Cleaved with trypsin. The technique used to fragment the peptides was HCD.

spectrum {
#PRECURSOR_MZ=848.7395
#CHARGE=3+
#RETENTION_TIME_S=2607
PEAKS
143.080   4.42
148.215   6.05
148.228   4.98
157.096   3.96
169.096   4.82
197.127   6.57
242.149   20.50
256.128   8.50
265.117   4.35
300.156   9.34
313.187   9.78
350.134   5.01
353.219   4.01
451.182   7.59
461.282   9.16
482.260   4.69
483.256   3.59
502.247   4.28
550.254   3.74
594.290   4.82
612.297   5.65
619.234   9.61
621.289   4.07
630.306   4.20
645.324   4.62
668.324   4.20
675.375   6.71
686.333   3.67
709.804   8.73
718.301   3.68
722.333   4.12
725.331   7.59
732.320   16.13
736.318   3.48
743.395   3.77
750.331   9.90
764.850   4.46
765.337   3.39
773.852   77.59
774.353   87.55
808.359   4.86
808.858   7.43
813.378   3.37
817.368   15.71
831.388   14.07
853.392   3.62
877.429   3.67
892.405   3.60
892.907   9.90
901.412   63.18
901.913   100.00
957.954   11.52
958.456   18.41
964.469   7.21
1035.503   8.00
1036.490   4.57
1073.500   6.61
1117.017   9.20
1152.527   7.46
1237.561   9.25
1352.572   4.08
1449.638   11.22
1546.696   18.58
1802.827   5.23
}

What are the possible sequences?
1. AAVASTELPASPPDSDASSDVDSARK - 99%

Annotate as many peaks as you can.
  461.28 y4
  675.38 y6
  877.43 y8
  964.47 y9
  1035.50 y10
  1237.56 y12
  1352.57 y13
  1449.64 y14
  725.33 y14^2+
  1546.70 y15
  773.85 y15^2+
  817.37 y16^2+
  901.41 y18^2+
  957.95 y19^2+
  143.08 b2
  242.15 b3
  313.19 b4
  630.31 b7
  743.40 b8
  764.85 y15-H2O^2+
  765.34 y15-NH3^2+
  808.36 y16-H2O^2+
  808.86 y16-NH3^2+
  892.41 y18-H2O^2+
  892.91 y18-NH3^2+
  483.26 b6-H2O
  612.30 b7-H2O
  169.10 int PA
  256.13 int PAS
  774.35 y15^2+ isotope
  901.91 y18^2+ isotope
  958.46 y19^2+ isotope

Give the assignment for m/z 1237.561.
Assignment for m/z 1237.561: y12, i.e. the last 12 residues (SDASSDVDSARK), charge 1+.

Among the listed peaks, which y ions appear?
y4, y6, y8, y9, y10, y12, y13, y14, y15, y16, y18 and y19.

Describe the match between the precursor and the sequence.
The calculated m/z comes out at 848.7402, for an error of -0.8 ppm.